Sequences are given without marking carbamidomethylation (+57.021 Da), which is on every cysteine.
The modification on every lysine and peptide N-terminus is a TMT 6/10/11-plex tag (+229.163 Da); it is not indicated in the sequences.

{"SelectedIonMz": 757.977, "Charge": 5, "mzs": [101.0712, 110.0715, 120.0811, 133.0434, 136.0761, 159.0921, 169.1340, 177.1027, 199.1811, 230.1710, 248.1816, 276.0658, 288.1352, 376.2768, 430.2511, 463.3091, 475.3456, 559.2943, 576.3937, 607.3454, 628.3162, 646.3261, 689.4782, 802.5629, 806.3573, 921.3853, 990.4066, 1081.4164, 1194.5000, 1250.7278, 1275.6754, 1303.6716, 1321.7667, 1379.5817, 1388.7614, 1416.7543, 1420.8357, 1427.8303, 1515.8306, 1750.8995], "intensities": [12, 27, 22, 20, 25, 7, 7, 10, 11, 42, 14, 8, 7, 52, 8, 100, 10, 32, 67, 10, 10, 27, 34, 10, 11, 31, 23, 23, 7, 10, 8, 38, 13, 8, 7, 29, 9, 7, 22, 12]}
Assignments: y1 (376.2768) | y2 (463.3091) | y3 (576.3937) | y4 (689.4782) | y5 (802.5629) | b2 (430.2511) | b3 (559.2943) | b4 (646.3261) | b5 (806.3573) | b6 (921.3853) | b7 (1081.4164) | b8 (1194.5000) | b10 (1379.5817) | b4-H2O (628.3162) | CD internal (276.0658) | Imm-Q (101.0712) | Imm-H (110.0715) | Imm-F (120.0811) | Imm-C(cam) (133.0434) | whole tag (230.1710)
Candidate: EAESCDCLQGFQLTHSLGGGTGSGM[Oxidation]GTLLISK
Chance of being right: 70%
Competing matches: EAESCDCLQGFQLTHSLGGGTGSGM[Oxidation]GTLLLSK (15%)
Mass alone cannot separate the I and L versions.

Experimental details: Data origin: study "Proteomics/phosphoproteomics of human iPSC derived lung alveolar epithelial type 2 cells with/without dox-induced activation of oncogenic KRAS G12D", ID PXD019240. Sample source (organism): Homo sapiens. Sample details: strain: iPSC line with NKX2-1 GFP and SFTPC tdTomato reporters; material: iPSC-derived alveolar epithelial type 2 cells; genotype: doxycycline-inducible KRAS G12D in AAVS1; extract: whole proteome; tmt mix: doxycycline vs vehicle. The proteins had been digested by trypsin. Data acquired on Q Exactive HF-X. Note that fragments of known charge are reported as if singly charged.